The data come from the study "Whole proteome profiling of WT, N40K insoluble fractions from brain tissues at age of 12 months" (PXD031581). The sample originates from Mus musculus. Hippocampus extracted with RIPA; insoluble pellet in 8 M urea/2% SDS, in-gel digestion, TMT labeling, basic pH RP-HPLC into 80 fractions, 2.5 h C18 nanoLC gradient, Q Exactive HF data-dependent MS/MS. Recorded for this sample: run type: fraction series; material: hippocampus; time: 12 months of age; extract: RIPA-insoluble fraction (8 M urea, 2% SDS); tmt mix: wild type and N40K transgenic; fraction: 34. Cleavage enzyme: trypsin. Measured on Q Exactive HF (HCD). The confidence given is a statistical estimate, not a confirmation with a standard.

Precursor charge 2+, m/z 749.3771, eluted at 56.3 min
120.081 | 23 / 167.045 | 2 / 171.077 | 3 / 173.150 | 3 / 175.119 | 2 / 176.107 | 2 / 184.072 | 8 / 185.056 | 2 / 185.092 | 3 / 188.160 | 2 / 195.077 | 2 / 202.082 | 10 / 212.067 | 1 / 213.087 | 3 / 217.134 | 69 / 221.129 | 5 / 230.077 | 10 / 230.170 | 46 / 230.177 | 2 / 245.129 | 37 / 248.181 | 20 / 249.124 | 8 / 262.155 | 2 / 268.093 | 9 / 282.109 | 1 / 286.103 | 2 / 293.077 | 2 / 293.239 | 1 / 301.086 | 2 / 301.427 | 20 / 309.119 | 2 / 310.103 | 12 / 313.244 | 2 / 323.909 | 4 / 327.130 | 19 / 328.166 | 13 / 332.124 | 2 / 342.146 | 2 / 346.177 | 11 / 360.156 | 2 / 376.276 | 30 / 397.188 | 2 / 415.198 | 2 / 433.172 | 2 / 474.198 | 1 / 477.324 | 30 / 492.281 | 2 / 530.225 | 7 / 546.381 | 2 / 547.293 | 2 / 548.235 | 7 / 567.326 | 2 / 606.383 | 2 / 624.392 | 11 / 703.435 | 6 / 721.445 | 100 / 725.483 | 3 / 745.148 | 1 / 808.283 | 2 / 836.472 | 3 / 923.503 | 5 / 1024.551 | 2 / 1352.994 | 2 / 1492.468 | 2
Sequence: NDPFTSDPFTK[+229.1629]
P(correct): 99%
PTMs: a TMT 6/10/11-plex tag on K11
Calculated monoisotopic mass: 1496.7350 Da
Error: +3.1 ppm
Intensity explained: 79%
Backbone bonds with an ion: 9 of 10
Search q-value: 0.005
Species: Mus musculus
Peak assignments:
- y4+, 721.445
- internal PF-CO, 217.134
- whole tag, 230.170
- internal PF, 245.129
- y1+, 376.276
- y2+, 477.324
- F immonium, 120.081
- b3+, 327.130
- internal PFT-H2O, 328.166
- b3-NH3+, 310.103
- y3+, 624.392
- internal PFT, 346.177
- b2+, 230.077
- a2+, 202.082
- internal FT, 249.124
- internal PFTSD, 548.235
- y4-H2O+, 703.435
- internal FT-CO, 221.129
- y6+, 923.503
- y5+, 836.472
- internal DP, 213.087
- internal DP-CO, 185.092
- y7+, 1024.551
- internal DPF, 360.156
- b3-H2O+, 309.119
- y3-H2O+, 606.383
- b2-H2O+, 212.067
- b4+, 474.198